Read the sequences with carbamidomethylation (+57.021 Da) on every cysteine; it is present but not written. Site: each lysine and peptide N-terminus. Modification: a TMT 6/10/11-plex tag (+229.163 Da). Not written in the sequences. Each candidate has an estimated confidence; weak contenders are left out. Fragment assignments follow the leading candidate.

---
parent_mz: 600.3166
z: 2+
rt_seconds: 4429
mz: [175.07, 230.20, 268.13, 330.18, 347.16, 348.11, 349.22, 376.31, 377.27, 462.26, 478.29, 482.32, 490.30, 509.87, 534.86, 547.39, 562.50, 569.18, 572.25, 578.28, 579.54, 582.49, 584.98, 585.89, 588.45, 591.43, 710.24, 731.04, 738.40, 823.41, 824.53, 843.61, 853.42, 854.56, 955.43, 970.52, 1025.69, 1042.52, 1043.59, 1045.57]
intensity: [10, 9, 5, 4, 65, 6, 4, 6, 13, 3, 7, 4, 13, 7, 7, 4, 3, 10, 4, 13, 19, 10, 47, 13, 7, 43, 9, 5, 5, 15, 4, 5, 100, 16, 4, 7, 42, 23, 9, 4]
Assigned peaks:
175.07: y1 +R
347.16: y3 +GD
710.24: y6 +TFD
823.41: y7 +I
377.27: b1 +F
490.30: b2 +I
738.40: b4 +TF
853.42: b5 +D
1025.69: b7 +GD
330.18: y3-17
824.53: y7 isotope
854.56: b5 isotope
Proposed peptide: FITFDGDR
Assignment confidence: confident
Mods: only the fixed ones
Formula: C52[13C]4H83N12[15N]O16
Monoisotopic mass: 1198.6185 Da
Intensity explained: 51%
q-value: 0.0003
Source protein: Mucin-5B (MUC5B, Q9HC84)
Position in protein: 903-910
Taxon: Homo sapiens
Neutral mass: 1198.619 Da
Specificity: one end was not made by the enzyme
Residues the ladder does not order: T3-F4, G6-D7

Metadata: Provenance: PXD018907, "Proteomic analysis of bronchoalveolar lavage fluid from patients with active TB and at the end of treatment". Taxonomy: Homo sapiens. The sample: material: bronchoalveolar lavage fluid supernatant; mixed groups: active TB pretreatment and end of treatment in one TMT set; extract: albumin and IgG depleted, C18 StageTip fractionated peptides; fraction: fraction 3. Cleavage enzyme: trypsin. The fragmentation method was CID, and the measurements were made on Orbitrap Fusion Lumos. Low-resolution MS/MS; allow 0.5 m/z on fragment masses.